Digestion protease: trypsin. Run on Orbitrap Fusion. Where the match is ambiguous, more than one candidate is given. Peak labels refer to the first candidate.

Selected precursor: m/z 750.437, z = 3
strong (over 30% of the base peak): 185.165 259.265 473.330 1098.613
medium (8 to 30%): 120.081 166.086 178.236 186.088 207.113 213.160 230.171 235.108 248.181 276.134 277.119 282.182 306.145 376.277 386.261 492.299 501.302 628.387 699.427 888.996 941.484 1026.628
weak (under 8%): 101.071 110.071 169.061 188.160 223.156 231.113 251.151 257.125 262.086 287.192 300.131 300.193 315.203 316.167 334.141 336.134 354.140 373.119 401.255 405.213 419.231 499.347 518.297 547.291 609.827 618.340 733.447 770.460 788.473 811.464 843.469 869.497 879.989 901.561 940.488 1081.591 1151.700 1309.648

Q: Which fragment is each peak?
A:
376.277 y1 +K(tmt)
473.330 y2 +P
788.473 y5 +ISD
901.561 y6 +I
1151.700 y8 +HI
811.464 y13++
287.192 b1 +(tmt)-G
386.261 b2 +V
499.347 b3 +I
628.387 b4 +E
699.427 b5 +A
770.460 b6 +A
492.299 b8++ +GR
1098.613 b9 +D
618.340 b10++ +H
888.996 b15++
1081.591 b9-NH3
609.827 b10-NH3++
879.989 b15-H2O++
110.071 H immonium
230.171 whole tag

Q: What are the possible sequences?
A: (tmt)-GVIEAAGRDHIIISDPK(tmt)
P(correct): 0.99

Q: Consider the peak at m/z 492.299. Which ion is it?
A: The ion b8++ gives the peak at m/z 492.299; it corresponds to the first 8 residues (GVIEAAGR), charge 2+.